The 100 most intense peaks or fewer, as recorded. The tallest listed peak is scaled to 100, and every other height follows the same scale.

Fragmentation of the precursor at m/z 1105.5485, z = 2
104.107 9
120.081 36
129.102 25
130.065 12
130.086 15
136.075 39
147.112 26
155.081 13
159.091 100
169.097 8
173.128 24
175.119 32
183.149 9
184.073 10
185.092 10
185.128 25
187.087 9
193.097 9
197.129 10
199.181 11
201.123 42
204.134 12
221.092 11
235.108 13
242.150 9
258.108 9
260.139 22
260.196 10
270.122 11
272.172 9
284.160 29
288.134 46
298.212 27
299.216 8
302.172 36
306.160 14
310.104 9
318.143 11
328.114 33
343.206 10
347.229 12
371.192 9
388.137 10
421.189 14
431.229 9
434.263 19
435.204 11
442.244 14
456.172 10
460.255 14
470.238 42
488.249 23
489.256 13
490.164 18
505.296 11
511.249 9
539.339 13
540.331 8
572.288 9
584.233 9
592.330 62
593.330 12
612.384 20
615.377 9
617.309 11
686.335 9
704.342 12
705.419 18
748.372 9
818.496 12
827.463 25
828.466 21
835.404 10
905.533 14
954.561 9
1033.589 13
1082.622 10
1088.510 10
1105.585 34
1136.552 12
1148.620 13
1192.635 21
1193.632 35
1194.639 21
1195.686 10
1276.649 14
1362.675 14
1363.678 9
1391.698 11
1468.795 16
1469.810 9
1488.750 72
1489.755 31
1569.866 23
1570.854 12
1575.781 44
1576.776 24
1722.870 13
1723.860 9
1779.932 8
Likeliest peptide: SLTWFSPDQDQSLISASSLK
ID confidence: 99%
Mods: none
Elemental formula: C98H152N24O34
Protein match: AAA+ ATPase domain-containing protein (PCOR1329_LOCUS67048, A0ABN9WG62)
Measured neutral mass: 2209.082 Da
Matched peaks: {"120.081": "imm(F)", "129.102": "y1-H2O", "130.086": "y1-NH3", "147.112": "y1", "159.091": "imm(W)", "173.128": "a2", "185.092": "internal SP", "201.123": "b2", "235.108": "internal FS", "260.139": "internal TW-CO", "260.196": "y2", "270.122": "internal TW-H2O", "284.160": "b3-H2O", "288.134": "internal TW", "302.172": "b3", "347.229": "y3", "421.189": "internal WFS", "434.263": "y4", "435.204": "internal TWF", "456.172": "internal PDQD", "460.255": "a4", "470.238": "b4-H2O", "488.249": "b4", "489.256": "b4 13C", "505.296": "y5", "584.233": "internal PDQDQ", "592.330": "y6", "593.330": "y6 13C", "617.309": "b5-H2O", "704.342": "b6-H2O", "705.419": "y7", "818.496": "y8", "905.533": "y9", "1033.589": "y10", "1148.620": "y11", "1391.698": "y13", "1488.750": "y14", "1489.755": "y14 13C", "1575.781": "y15", "1576.776": "y15 13C", "1722.870": "y16", "1723.860": "y16 13C"}

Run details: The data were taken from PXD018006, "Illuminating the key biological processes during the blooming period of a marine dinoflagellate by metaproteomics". Origin (species): Prorocentrum donghaiense. Recorded for this sample: material: cells (field phytoplankton); setting: coastal sea, dinoflagellate bloom area; extract: tryptic peptides, high-pH reversed-phase fraction. The proteins underwent trypsin digestion. Data were collected with HCD fragmentation on Q Exactive HF.